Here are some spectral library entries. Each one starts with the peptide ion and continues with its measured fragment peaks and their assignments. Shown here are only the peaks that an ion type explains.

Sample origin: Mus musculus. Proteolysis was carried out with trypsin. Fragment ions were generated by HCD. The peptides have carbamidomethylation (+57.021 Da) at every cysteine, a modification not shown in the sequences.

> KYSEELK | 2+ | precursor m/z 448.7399
1) 101.108, 6% <a1>
2) 102.055, 7% <imm(E)>
3) 129.103, 100% <y1-H2O>
4) 130.087, 34% <y1-NH3>
5) 136.076, 23% <imm(Y)>
6) 147.113, 47% <y1>
7) 242.187, 6% <y2-H2O>
8) 260.197, 27% <y2>
9) 264.171, 3% <a2>
10) 274.155, 4% <b2-H2O>
11) 275.140, 4% <b2-NH3>
12) 292.166, 4% <b2>
13) 346.125, 25% <internal-SEE>
14) 362.135, 7% <internal-YSE-H2O>
15) 371.229, 8% <y3-H2O>
16) 380.145, 6% <internal-YSE>
17) 389.240, 5% <y3>
18) 440.227, 4% <parent-NH3++>
19) 459.208, 4% <internal-SEEL>
20) 509.189, 12% <internal-YSEE>
21) 518.283, 4% <y4>
22) 605.314, 32% <y5>
23) 620.256, 5% <b5-NH3>
24) 637.282, 4% <b5>
25) 750.364, 4% <b6>
26) 768.378, 37% <y6>
Estimated probability: 99%